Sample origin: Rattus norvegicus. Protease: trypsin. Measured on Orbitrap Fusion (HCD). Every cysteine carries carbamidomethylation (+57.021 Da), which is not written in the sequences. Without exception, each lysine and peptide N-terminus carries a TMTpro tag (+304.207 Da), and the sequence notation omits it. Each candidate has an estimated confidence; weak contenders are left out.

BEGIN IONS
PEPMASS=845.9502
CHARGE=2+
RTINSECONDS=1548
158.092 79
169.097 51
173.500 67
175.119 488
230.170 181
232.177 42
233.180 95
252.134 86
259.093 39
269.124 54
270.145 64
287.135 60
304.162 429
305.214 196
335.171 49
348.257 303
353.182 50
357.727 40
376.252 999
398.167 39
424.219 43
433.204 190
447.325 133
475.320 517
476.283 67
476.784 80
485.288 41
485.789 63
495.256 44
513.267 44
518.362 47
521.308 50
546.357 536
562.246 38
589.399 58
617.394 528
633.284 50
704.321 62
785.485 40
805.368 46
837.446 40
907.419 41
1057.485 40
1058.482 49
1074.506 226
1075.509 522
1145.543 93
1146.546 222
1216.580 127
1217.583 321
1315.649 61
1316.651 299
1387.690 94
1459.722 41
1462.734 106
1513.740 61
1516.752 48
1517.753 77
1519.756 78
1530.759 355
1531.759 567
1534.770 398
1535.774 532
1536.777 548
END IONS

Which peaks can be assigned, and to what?
175.119 y1 +R | 304.162 y2 +E | 433.204 y3 +E | 562.246 y4 +E | 633.284 y5 +A | 704.321 y6 +A | 805.368 y7 +T | 1074.506 y10 +PAT | 1145.543 y11 +A | 1216.580 y12 +A | 1315.649 y13 +V | 376.252 b1 +A | 475.320 b2 +V | 546.357 b3 +A | 617.394 b4 +A | 785.485 b6 +PA | 158.092 y1-NH3 | 287.135 y2-NH3 | 1057.485 y10-NH3 | 348.257 a1 | 447.325 a2 | 518.362 a3 | 589.399 a4 | 169.097 internal AP | 252.134 internal PAT-H2O | 259.093 internal EE | 270.145 internal PAT | 513.267 internal PATTAA | 305.214 cleaved tag | 1058.482 y10-NH3 13C

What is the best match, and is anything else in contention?
AVAAPATTAAEEER
Probability: 99%
Other contenders: -

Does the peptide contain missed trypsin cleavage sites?
No missed sites.

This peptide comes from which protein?
Large neutral amino acids transporter small subunit 1 (Slc7a5, Q63016), residues 10 to 23.

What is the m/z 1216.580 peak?
Ion: y12. m/z: 1216.580. Corresponds to the last 12 residues (AAPATTAAEEER), charge 1+.

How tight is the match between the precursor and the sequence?
Since the calculated m/z is 845.9502, the error works out to 0.0 ppm.